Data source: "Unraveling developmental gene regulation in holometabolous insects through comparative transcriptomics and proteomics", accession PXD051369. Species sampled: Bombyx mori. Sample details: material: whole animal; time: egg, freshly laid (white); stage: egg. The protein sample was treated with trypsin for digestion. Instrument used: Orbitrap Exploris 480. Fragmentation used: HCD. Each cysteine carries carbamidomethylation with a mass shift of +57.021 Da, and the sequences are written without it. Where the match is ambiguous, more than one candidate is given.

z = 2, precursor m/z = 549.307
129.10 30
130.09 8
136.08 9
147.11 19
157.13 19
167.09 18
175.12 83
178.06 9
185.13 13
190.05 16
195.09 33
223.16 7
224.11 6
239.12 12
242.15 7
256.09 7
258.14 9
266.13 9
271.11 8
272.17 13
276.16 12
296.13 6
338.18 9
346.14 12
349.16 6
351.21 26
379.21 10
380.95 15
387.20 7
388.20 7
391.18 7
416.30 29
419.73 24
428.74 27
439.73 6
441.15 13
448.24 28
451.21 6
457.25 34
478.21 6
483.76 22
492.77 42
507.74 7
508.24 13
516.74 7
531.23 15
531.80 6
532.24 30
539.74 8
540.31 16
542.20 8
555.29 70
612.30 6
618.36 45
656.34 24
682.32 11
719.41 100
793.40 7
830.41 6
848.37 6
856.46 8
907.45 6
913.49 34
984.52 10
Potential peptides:
  LAGHTSDLKR, 99%
PTMs: none; Elemental formula: C46H80N16O15; Share of listed intensity explained: 58%; Backbone bonds with an ion: 7 of 9; Organism: Bombyx mori; Observed mass: 1096.599 Da; Stretches of unproven order: S6-D7, L8-K9
Peak labels:
175.12  y1
416.30  y3
618.36  y5
719.41  y6
856.46  y7
428.74  y7++
913.49  y8
457.25  y8++
984.52  y9
492.77  y9++
185.13  b2
242.15  b3
379.21  b4
682.32  b7
419.73  y7-H2O++
448.24  y8-H2O++
483.76  y9-H2O++
157.13  a2
351.21  a4
167.09  int(GH-CO)
195.09  int(GH)
239.12  int(HT)
266.13  int(AGH)
296.13  int(GHT)